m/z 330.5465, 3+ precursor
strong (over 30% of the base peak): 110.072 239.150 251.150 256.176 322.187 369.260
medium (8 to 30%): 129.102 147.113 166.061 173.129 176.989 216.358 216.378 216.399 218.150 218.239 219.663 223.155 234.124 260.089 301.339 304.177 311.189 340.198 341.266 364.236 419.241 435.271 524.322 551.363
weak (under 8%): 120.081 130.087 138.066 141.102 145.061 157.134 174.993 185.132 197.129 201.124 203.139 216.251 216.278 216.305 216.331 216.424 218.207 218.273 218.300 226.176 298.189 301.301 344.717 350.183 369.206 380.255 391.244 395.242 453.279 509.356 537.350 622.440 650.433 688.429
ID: VRLPALHIA, probability 99%
PTMs: none
Molecular formula: C46H80N14O10
Calculated mass: 988.6182 Da
Mass error: -0.5 ppm
Explained intensity: 63%
Measured neutral mass: 988.618 Da
Order not fixed by the main ion series: V1-R2, I8-A9
Ion assignments: 203.139 = y2 | 340.198 = y3 | 453.279 = y4 | 524.322 = y5 | 311.189 = y6(2+) | 256.176 = b2 | 369.260 = b3 | 185.132 = b3(2+) | 537.350 = b5 | 650.433 = b6 | 322.187 = y3-18 | 435.271 = y4-18 | 239.150 = b2-17 | 341.266 = a3 | 509.356 = a5 | 622.440 = a6 | 223.155 = int. LH-28 | 251.150 = int. LH | 364.236 = int. LHI | 419.241 = int. PALH | 110.072 = imm(H)

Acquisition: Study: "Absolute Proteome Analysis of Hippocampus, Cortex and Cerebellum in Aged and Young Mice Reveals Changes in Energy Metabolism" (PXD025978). Sample source (organism): Mus musculus. The sample: strain: C57BL/10J; extract: SDS lysate, MED FASP LysC and trypsin digest. The peptides come from proteins digested with trypsin. Which instrument and fragmentation? Q Exactive HF and HCD.